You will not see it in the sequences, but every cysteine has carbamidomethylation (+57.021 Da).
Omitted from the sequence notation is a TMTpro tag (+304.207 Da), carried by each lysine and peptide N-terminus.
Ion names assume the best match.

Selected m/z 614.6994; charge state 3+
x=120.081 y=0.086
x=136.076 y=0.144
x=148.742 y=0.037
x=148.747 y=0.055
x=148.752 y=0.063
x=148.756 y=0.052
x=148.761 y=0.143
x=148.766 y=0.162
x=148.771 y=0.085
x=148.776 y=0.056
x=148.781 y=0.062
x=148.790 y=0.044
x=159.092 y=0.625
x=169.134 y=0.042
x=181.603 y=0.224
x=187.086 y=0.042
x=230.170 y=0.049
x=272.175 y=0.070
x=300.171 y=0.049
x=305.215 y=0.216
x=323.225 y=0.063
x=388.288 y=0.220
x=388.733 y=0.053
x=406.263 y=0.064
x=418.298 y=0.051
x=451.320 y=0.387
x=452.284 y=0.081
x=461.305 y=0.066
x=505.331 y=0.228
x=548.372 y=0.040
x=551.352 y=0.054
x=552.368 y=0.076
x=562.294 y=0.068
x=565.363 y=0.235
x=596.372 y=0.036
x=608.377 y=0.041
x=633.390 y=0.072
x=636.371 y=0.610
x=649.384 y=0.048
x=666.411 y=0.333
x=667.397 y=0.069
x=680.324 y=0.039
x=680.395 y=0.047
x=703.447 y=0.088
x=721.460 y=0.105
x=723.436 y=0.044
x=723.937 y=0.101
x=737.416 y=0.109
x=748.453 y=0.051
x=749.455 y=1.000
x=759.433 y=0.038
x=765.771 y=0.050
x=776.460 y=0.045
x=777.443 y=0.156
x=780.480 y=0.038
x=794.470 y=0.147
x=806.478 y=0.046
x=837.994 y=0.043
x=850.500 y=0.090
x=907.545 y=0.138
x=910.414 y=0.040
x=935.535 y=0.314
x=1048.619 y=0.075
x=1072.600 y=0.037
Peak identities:
451.320: y1
565.363: y2
666.411: y3
794.470: y4
907.545: y5
406.263: b1
505.331: b2
636.371: b3
749.455: b4
935.535: b5
1048.619: b6
649.384: y3-NH3
776.460: y4-H2O
777.443: y4-NH3
388.733: y4-H2O^2
608.377: a3
721.460: a4
272.175: internal LW-CO
300.171: internal LW
159.092: imm W
305.215: tag ion
Best candidate: TVMLWLQTNK 0.99
Modified residues: only the fixed ones
Chemical formula: C72[13C]14H142N16[15N]4O21S
Calculated monoisotopic mass: 1841.0730 Da
Mass error: +1.8 ppm
Cleavages seen: 9 of 9
Protein's organism: Mus musculus
Peptide ends: one end was not made by the enzyme
Order not fixed by the main ion series: none

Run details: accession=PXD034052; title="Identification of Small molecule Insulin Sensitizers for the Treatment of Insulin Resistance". The sample originates from Mus musculus. Recorded for this sample: multiplex: pooled TMTpro-16plex channels of mixed experimental conditions. Digestion enzyme: trypsin. Spectra were recorded on Orbitrap Eclipse using HCD fragmentation.